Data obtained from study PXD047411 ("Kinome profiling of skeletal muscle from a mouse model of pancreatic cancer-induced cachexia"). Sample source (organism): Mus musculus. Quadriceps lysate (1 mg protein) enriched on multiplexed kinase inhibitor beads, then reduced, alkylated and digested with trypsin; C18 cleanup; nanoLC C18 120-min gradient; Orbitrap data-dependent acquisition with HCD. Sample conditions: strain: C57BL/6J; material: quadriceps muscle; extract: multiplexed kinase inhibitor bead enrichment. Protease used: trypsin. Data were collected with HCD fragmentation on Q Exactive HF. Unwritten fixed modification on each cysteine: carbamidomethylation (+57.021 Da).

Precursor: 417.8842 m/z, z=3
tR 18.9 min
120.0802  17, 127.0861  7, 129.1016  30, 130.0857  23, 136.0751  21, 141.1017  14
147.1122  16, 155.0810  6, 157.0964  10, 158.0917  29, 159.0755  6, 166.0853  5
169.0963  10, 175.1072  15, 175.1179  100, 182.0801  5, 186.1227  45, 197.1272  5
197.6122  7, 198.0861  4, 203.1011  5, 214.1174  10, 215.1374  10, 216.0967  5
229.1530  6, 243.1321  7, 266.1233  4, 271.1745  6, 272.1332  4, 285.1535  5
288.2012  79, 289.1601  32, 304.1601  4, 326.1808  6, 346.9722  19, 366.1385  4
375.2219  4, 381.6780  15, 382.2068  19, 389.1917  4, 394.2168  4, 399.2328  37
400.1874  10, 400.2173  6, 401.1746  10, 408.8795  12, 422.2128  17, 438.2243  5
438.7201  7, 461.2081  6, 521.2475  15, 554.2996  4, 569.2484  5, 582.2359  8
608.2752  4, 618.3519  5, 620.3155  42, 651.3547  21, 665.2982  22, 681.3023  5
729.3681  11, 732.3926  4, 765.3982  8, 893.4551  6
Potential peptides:
1. TTGVQNPHIER | 0.99
Modified residues: none; Elemental formula: C52H86N18O18; Calculated mass: 1250.6367 Da; Error: -4.8 ppm; Cleavages seen: 7 of 10; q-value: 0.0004; Protein: Dual specificity mitogen-activated protein kinase kinase 4 (Map2k4, P47809); Neutral mass: 1250.631 Da
Marked peaks:
175.12: y1
304.16: y2
554.30: y4
651.35: y5
326.18: y5++
765.40: y6
893.46: y7
203.10: b2
158.09: y1-NH3
399.23: y3-H2O
400.22: y3-NH3
438.22: y7-H2O++
438.72: y7-NH3++
175.11: a2
285.15: int(GVQ)